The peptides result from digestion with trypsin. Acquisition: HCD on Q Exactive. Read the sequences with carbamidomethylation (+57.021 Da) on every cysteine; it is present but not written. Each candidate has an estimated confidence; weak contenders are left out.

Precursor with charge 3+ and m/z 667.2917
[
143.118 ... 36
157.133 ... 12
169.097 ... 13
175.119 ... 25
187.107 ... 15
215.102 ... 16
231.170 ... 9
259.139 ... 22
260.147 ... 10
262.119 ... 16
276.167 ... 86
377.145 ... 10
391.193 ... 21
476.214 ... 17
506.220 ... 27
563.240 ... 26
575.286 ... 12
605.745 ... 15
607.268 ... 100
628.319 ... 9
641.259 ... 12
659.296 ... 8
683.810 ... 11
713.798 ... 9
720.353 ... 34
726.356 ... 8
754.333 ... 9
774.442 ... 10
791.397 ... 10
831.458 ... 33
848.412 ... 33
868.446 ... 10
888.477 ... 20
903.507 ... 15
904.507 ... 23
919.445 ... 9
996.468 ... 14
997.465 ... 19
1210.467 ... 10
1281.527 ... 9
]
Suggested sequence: VDFNVPLNEAGAITDDTR plus an iron(III) ion in place of three protons (+52.911 Da), site not determined
Certainty: highly likely
Lower-ranked matches: none
Measured neutral mass: 1998.853 Da
Annotated peaks:
- 175.119: y1
- 187.107: a2
- 215.102: b2
- 259.139: y2-NH3
- 262.119: int FN
- 276.167: y2
- 377.145: int DFN
- 391.193: y3
- 476.214: b4
- 506.220: y4
- 575.286: b5
- 607.268: y5
- 720.353: y6
- 848.412: y8
- 919.445: y9